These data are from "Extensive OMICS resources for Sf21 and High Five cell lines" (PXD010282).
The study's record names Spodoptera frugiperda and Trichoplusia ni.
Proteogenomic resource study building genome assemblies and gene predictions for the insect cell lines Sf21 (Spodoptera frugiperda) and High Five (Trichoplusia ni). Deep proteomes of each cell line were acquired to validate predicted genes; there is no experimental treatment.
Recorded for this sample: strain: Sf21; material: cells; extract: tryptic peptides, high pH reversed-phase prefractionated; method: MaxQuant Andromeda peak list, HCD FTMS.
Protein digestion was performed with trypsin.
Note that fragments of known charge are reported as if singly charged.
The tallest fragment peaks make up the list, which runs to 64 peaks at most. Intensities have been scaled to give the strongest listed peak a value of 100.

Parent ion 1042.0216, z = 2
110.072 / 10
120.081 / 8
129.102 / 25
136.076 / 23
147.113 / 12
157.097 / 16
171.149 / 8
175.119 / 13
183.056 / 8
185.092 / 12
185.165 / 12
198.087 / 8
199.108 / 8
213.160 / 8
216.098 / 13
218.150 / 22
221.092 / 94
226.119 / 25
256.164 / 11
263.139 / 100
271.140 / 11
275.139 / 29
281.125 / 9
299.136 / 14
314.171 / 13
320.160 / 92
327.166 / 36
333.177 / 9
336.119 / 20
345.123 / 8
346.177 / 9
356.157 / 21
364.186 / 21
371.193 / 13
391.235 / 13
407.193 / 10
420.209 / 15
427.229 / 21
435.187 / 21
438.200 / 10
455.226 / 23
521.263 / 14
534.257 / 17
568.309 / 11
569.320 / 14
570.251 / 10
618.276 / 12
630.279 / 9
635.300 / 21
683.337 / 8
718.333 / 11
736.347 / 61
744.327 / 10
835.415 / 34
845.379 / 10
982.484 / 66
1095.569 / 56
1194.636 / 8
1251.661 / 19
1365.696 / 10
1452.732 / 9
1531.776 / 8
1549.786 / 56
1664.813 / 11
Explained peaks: 147.113 = y1 +K; 218.150 = y2 +A; 333.177 = y3 +D; 420.209 = y4 +S; 635.300 = y6 +NT; 736.347 = y7 +T; 835.415 = y8 +V; 982.484 = y9 +F; 1095.569 = y10 +I; 1194.636 = y11 +V; 1251.661 = y12 +G; 1365.696 = y13 +N; 1452.732 = y14 +S; 1549.786 = y15 +P; 1664.813 = y16 +D; 221.092 = b2 +YG; 320.160 = b3 +V; 534.257 = b5 +VD; 129.102 = y1-18; 618.276 = y6-17; 1531.776 = y15-18; 157.097 = int. GV; 185.092 = int. PS; 185.165 = int. VI-28; 198.087 = int. TN-18; 213.160 = int. VI; 216.098 = int. TN; 256.164 = int. GVV; 271.140 = int. NGV; 281.125 = int. PSN-18; 299.136 = int. PSN; 314.171 = int. VVD; 356.157 = int. PSNG; 371.193 = int. GVVD; 455.226 = int. PSNGV; 568.309 = int. PSNGVI; 120.081 = immonium F; 136.076 = immonium Y
Leading candidate: YGVVDPSNGVIFVTNTSDAK [99%]
Modifications: none
Chemical formula: C92H143N23O32
Calculated mass: 2082.0269 Da
Precursor error: +0.8 ppm
Backbone bonds with an ion: 17 of 19